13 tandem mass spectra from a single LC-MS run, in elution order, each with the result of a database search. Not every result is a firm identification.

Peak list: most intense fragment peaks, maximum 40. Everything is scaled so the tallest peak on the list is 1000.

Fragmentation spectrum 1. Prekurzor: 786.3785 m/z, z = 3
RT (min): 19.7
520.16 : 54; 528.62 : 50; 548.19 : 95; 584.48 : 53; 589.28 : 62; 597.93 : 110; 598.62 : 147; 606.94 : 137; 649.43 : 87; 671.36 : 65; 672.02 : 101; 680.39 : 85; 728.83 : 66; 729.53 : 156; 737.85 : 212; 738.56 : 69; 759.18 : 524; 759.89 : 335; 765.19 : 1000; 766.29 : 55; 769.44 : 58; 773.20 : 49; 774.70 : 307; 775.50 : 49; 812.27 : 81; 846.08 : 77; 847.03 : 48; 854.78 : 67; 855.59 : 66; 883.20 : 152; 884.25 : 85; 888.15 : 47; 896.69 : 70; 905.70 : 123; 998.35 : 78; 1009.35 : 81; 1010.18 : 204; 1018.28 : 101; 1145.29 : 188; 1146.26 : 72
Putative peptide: QYRKTHNQGVFDAYTPEM(ox)R
Confidence: highly likely, 90%
Chemical formula: C102H153N31O32S
Calculated monoisotopic mass: 2356.1019 Da
Precursor error: +5.0 ppm
Share of listed intensity explained: 31%
Backbone bonds with an ion: 7 of 18
Assignments: b12^2+ at 737.85 | y9 at 1145.29 | y7 at 883.20 | b10^2+ at 606.94 | b15^2+ at 905.70 | b17^2+ at 1018.28 | y4 at 548.19 | y5 at 649.43 | y7 iso1 at 884.25 | b11^2+ at 680.39 | b17-18^2+ at 1009.35 | y6 at 812.27 | y8 at 998.35 | y9 iso1 at 1146.26 | b14^2+ at 854.78 | b11-18^2+ at 671.36

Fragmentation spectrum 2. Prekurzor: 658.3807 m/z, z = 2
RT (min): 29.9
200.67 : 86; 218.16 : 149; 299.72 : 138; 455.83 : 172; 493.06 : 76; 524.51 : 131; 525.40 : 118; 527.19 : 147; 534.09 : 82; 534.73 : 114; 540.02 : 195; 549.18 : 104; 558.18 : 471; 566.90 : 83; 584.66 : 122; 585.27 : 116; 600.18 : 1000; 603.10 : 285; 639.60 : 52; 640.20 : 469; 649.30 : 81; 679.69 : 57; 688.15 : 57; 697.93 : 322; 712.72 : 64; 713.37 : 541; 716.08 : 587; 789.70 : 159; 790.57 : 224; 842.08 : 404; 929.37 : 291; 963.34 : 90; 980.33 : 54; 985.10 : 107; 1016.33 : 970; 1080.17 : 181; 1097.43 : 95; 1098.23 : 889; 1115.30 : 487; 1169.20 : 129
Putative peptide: SIVSSELPTAIAK
Confidence: almost certain, 99%
Chemical formula: C58H102N14O20
Calculated monoisotopic mass: 1314.7395 Da
Precursor error: +5.6 ppm
Share of listed intensity explained: 68%
Backbone bonds with an ion: 9 of 12
Assignments: y6 at 600.18 | y10 at 1016.33 | b11 at 1098.23 | b7 at 716.08 | y7 at 713.37 | y11 at 1115.30 | y11^2+ at 558.18 | y8 at 842.08 | y9 at 929.37 | b6 at 603.10 | b3 at 299.72 | b12 at 1169.20 | b10 at 985.10 | y11-18^2+ at 549.18 | y11-18 at 1097.43 | b2 at 200.67 | precursor-18^2+ at 649.30 | a7 at 688.15

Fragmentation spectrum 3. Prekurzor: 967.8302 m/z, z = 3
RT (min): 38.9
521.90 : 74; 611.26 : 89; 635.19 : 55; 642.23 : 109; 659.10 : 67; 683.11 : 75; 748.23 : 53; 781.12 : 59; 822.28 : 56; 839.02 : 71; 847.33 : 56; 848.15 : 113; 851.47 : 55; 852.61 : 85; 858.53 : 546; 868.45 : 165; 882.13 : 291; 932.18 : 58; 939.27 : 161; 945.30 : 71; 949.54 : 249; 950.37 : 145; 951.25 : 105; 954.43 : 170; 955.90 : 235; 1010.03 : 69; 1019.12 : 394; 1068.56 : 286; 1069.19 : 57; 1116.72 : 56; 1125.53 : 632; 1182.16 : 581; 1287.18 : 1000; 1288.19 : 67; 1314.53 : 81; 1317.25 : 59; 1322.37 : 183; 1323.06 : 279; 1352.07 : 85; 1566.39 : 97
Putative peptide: QEAPILNVEGDTFAVSESDEKPSIIGR
Confidence: highly likely, 90%
Chemical formula: C125H201N33O46
Calculated monoisotopic mass: 2900.4403 Da
Precursor error: +9.8 ppm
Share of listed intensity explained: 66%
Backbone bonds with an ion: 9 of 26
Assignments: y24^2+ at 1287.18 | y21^2+ at 1125.53 | y22^2+ at 1182.16 | y24^3+ at 858.53 | y19^2+ at 1019.12 | y25^3+ at 882.13 | y20^2+ at 1068.56 | y25^2+ at 1323.06 | y18^2+ at 954.43 | y16^2+ at 868.45 | y6 at 642.23 | y24-18^3+ at 852.61 | y19-18^2+ at 1010.03 | y21-18^2+ at 1116.72 | b8-18 at 847.33

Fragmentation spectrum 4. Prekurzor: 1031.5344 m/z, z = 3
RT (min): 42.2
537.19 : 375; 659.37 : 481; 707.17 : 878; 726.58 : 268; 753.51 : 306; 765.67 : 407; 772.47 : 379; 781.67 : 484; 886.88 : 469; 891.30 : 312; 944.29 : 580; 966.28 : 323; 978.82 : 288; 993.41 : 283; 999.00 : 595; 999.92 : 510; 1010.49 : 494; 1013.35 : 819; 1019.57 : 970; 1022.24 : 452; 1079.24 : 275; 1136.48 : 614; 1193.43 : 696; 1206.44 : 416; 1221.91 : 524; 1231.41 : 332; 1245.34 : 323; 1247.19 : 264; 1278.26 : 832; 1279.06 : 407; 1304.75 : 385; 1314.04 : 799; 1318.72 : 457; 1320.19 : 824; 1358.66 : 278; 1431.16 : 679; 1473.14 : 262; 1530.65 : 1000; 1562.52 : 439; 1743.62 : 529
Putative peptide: AAFVIEDETDKVLVNQNGEEALGIASMTK
Confidence: highly likely, 90%
Chemical formula: C133H218N34O48S
Calculated monoisotopic mass: 3091.5383 Da
Precursor error: +13.9 ppm
Share of listed intensity explained: 48%
Backbone bonds with an ion: 9 of 28
Assignments: b14 at 1530.65 | y7 at 707.17 | b24^2+ at 1278.26 | y13 at 1320.19 | b25^2+ at 1314.04 | b22^2+ at 1193.43 | b17^2+ at 944.29 | b23^2+ at 1221.91 | y15^2+ at 781.67 | b16^2+ at 886.88 | y15 at 1562.52 | y12 at 1206.44 | b14^2+ at 765.67 | y5 at 537.19 | y23^2+ at 1231.41 | y9 at 891.30 | y19-17^2+ at 993.41

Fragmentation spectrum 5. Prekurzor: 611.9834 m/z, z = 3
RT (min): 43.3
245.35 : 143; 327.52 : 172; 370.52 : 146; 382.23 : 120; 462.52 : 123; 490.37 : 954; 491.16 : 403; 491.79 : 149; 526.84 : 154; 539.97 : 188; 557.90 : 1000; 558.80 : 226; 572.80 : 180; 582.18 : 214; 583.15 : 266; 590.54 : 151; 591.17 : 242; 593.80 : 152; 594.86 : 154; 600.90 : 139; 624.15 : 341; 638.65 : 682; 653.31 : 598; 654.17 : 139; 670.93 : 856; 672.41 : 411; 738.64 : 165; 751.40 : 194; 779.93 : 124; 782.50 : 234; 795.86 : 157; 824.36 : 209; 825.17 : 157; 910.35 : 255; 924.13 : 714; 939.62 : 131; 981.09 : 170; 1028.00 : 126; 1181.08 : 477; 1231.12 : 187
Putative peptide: MLIAELPGVGAEYPMSR
Confidence: almost certain, 99%
Chemical formula: C81H132N20O24S2
Calculated monoisotopic mass: 1832.9165 Da
Precursor error: +6.5 ppm
Share of listed intensity explained: 48%
Backbone bonds with an ion: 8 of 16
Assignments: b5 at 557.90 | b6 at 670.93 | b9 at 924.13 | y12^2+ at 638.65 | b13^2+ at 672.41 | y8 at 910.35 | b12^2+ at 591.17 | b5 iso1 at 558.80 | y11^2+ or b12-18^2+ at 582.18 | b5-18 at 539.97 | b10 at 981.09 | y14^2+ at 738.64 | b11^2+ at 526.84 | y4^2+ at 245.35 | b9^2+ at 462.52

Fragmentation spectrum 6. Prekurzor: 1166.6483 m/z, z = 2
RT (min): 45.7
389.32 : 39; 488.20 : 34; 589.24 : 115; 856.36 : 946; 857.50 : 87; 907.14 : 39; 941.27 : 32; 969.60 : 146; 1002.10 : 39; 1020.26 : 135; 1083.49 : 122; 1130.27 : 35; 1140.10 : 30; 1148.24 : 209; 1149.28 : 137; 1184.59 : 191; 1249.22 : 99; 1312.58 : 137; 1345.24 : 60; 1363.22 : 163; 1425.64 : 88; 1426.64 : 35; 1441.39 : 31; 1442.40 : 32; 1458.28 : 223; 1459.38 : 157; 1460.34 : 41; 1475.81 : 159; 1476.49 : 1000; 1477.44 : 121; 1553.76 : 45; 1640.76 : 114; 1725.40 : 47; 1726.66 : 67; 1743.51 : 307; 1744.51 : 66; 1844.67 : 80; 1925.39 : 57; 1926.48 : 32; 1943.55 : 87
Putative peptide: SSEFLQSQLQTNLPGLTVTLR
Confidence: highly likely, 90%
Chemical formula: C102H170N28O34
Calculated monoisotopic mass: 2331.2434 Da
Precursor error: +16.6 ppm
Share of listed intensity explained: 86%
Backbone bonds with an ion: 12 of 20
Assignments: b13 at 1476.49 | y8 at 856.36 | b16 at 1743.51 | b10 at 1148.24 | y11 at 1184.59 | b12 at 1363.22 | y9 at 969.60 | y12 at 1312.58 | b10 iso1 at 1149.28 | b9 at 1020.26 | y10 at 1083.49 | b13 iso1 at 1477.44 | y5 at 589.24 | y15 at 1640.76 | b11 at 1249.22 | y13 at 1425.64 | y8 iso1 at 857.50 | b18 at 1943.55 | b17 at 1844.67 | b16-17 at 1726.66 | b16 iso1 at 1744.51 | b12-18 at 1345.24 | y14 at 1553.76 | b8 at 907.14 | y3 at 389.32 | b9-18 at 1002.10 | b10-18 at 1130.27 | y13 iso1 at 1426.64 | y4 at 488.20 | y17^2+ at 941.27

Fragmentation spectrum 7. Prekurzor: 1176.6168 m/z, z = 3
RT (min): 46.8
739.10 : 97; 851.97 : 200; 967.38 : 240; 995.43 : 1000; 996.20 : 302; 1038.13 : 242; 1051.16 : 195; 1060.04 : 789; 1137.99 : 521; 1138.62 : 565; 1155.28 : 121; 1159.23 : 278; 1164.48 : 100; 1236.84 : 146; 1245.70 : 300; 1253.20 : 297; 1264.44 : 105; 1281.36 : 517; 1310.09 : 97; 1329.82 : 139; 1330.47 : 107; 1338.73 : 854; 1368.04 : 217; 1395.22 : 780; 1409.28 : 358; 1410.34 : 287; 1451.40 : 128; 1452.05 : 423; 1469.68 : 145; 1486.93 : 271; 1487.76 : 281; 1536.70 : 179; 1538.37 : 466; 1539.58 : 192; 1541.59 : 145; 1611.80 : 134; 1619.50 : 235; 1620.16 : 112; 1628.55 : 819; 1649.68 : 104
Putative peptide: VLDGAVALLDAQSGVEPQTETVWRQATTYGVPR
Confidence: highly likely, 90%
Chemical formula: C155H247N43O51
Calculated monoisotopic mass: 3526.8056 Da
Precursor error: +6.5 ppm
Share of listed intensity explained: 72%
Backbone bonds with an ion: 12 of 32
Assignments: y17^2+ at 995.43 | y24^2+ at 1338.73 | b31^2+ at 1628.55 | y18^2+ at 1060.04 | y25^2+ at 1395.22 | y20^2+ at 1137.99 | y23^2+ at 1281.36 | b16 at 1538.37 | y26^2+ at 1452.05 | b15 at 1409.28 | y22^2+ at 1245.70 | b13 at 1253.20 | b15 iso1 at 1410.34 | y27^2+ at 1486.93 | b11 at 1038.13 | b10 at 967.38 | b31-18^2+ at 1619.50 | b26^2+ at 1368.04 | y28^2+ at 1536.70 | b29-18^2+ at 1541.59 | b8 at 739.10

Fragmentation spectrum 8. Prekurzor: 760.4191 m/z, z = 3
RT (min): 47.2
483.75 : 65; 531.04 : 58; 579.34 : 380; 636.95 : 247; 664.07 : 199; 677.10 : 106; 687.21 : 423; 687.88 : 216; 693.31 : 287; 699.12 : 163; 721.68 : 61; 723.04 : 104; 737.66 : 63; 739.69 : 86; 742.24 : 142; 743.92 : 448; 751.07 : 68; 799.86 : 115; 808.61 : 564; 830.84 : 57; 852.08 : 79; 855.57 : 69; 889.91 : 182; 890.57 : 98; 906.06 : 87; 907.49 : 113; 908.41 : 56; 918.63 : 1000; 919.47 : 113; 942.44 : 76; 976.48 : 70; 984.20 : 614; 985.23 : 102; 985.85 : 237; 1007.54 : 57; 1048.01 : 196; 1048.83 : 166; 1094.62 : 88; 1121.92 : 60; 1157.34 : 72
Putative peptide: IAQMGYEITDPAEIKILFAR
Confidence: almost certain, 99%
Chemical formula: C104H167N25O30S
Calculated monoisotopic mass: 2278.2031 Da
Precursor error: +14.2 ppm
Share of listed intensity explained: 64%
Backbone bonds with an ion: 12 of 19
Assignments: y16^2+ at 918.63 | y17^2+ at 984.20 | y14^2+ at 808.61 | y13^2+ at 743.92 | y12^2+ at 687.21 | y10^2+ at 579.34 | y11^2+ or b12-18^2+ at 636.95 | b6 at 664.07 | y18^2+ at 1048.01 | y15^2+ at 889.91 | y18^3+ at 699.12 | y19^3+ at 723.04 | y9^2+ at 531.04 | b15^2+ at 830.84 | b9 at 1007.54

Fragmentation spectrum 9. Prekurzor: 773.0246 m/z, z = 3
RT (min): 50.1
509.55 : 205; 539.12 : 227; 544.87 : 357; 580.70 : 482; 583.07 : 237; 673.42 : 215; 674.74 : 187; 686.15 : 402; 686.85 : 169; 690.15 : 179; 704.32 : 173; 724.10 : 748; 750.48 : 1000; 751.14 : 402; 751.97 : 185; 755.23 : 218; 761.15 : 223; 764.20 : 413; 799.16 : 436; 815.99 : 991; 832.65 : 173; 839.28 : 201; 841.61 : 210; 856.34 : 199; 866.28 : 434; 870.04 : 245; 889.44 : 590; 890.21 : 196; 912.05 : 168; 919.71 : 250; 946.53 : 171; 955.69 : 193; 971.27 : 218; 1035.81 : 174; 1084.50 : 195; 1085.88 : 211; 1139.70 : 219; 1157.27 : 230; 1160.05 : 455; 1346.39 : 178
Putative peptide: M(ox)VEEGQQAEAAWTALFNDYK
Confidence: almost certain, 99%
Chemical formula: C102H149N25O35S
Calculated monoisotopic mass: 2316.0369 Da
Precursor error: +6.5 ppm
Share of listed intensity explained: 59%
Backbone bonds with an ion: 11 of 19
Assignments: y13^2+ at 750.48 | b15^2+ at 815.99 | b13^2+ at 724.10 | b16^2+ or b8 at 889.44 | b11^2+ at 580.70 | b11 at 1160.05 | y6 at 799.16 | y5 at 686.15 | b10^2+ at 544.87 | y7 at 870.04 | y9 at 1157.27 | y4 at 539.12 | y8 or y17^2+ at 971.27 | b19^2+ or y19^2+ at 1085.88 | b6 at 690.15 | b12 at 1346.39 | y18^2+ at 1035.81 | b17^2+ at 946.53

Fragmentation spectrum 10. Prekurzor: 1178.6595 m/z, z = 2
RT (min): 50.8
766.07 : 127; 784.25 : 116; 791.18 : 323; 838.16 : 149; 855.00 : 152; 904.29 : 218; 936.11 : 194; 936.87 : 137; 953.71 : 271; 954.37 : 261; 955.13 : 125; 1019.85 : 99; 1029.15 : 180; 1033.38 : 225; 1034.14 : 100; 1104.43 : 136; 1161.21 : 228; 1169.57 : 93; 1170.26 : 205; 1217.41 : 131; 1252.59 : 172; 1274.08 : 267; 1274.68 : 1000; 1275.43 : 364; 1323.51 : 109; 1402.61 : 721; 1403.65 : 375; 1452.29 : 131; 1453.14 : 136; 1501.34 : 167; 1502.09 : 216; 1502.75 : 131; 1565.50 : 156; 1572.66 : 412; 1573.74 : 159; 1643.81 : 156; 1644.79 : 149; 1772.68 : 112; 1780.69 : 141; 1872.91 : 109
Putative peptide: GIELATQAAVKGLAEISQTVNSR
Confidence: almost certain, 99%
Chemical formula: C100H174N30O35
Calculated monoisotopic mass: 2355.2758 Da
Precursor error: +12.2 ppm
Share of listed intensity explained: 65%
Backbone bonds with an ion: 12 of 22
Assignments: y12 at 1274.68 | y13 at 1402.61 | y15 at 1572.66 | y13 iso1 at 1403.65 | y7 at 791.18 | b10 at 954.37 | y9 at 1033.38 | y8 at 904.29 | y20^2+ at 1029.15 | b13 at 1252.59 | y15 iso1 at 1573.74 | b16 at 1565.50 | y16 at 1643.81 | b9-17 at 838.16 | y16 iso1 at 1644.79 | b18 at 1780.69 | y10 at 1104.43 | y11 at 1217.41 | b8-18 at 766.07 | b8 at 784.25 | b14 at 1323.51 | y18 at 1872.91 | precursor-18^2+ at 1169.57

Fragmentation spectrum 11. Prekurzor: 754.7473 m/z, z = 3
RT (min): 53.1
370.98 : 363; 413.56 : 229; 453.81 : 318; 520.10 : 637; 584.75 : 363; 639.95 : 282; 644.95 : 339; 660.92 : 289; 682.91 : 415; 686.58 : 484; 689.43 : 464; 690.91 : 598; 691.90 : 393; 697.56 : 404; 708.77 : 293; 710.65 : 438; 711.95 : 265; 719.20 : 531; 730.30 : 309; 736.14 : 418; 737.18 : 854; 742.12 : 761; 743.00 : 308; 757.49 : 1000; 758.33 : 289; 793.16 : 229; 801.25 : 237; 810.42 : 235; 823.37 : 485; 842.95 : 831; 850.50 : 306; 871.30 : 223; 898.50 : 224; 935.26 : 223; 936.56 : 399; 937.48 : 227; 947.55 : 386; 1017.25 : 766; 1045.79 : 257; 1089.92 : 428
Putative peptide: GVIGSSVVQVFELGAASTGLNEK
Confidence: about even, 60%
Assignments: y10 at 947.55 | b17^2+ or y8-18 at 801.25 | b9-17 at 810.42 | a10 at 898.50

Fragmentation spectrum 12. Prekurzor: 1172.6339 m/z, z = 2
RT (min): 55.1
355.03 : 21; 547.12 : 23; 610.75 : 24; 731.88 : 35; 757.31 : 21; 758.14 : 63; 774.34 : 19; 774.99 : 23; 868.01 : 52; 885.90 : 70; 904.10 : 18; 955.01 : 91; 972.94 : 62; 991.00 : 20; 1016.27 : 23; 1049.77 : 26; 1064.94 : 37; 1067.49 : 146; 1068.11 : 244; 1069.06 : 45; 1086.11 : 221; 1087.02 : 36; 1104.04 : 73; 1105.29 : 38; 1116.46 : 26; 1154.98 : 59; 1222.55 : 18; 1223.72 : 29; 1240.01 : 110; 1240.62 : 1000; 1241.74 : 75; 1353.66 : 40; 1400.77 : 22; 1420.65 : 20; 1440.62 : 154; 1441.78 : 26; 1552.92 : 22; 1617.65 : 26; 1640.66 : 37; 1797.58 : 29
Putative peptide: TVDLFQSLSIPQLQNLDGLSR
Confidence: highly likely, 90%
Chemical formula: C103H170N28O34
Calculated monoisotopic mass: 2343.2434 Da
Precursor error: +4.2 ppm
Share of listed intensity explained: 45%
Backbone bonds with an ion: 5 of 20
Assignments: y11 at 1240.62 | y13 at 1440.62 | y11 iso1 at 1241.74 | y12 at 1353.66 | y15 at 1640.66 | y13 iso1 at 1441.78 | y5 at 547.12 | y7-17 at 757.31 | y11-18 at 1222.55

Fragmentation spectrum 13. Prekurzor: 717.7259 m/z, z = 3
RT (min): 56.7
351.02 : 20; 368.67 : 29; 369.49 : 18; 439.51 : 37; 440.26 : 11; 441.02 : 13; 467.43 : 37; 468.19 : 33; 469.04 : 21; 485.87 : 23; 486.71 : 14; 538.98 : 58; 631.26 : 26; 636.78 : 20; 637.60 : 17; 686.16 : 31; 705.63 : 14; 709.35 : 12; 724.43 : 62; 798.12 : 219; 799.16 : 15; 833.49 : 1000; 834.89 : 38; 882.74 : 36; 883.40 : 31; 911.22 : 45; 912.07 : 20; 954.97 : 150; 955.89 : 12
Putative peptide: ELSGVAFPAAIEELLHAEVR
Confidence: highly likely, 90%
Chemical formula: C97H155N25O30
Calculated monoisotopic mass: 2150.1372 Da
Precursor error: +8.7 ppm
Share of listed intensity explained: 68%
Backbone bonds with an ion: 4 of 19
Assignments: y15^2+ at 833.49 | y14^2+ at 798.12 | y18^2+ at 954.97 | y16^2+ at 883.40

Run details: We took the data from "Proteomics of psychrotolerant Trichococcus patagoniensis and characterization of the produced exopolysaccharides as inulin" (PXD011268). The sample was obtained from Trichococcus patagoniensis. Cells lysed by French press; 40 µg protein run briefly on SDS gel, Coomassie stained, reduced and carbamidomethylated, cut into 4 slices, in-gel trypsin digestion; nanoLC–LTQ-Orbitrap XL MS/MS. Sample conditions: strain: DSM 18806T; material: cells; treatment: growth at 0 °C; extract: French press lysate, in-gel tryptic digest; fraction: gel slice b. Digestion protease: trypsin. The method of fragmentation was CID. Fragment tolerance: 0.5 m/z.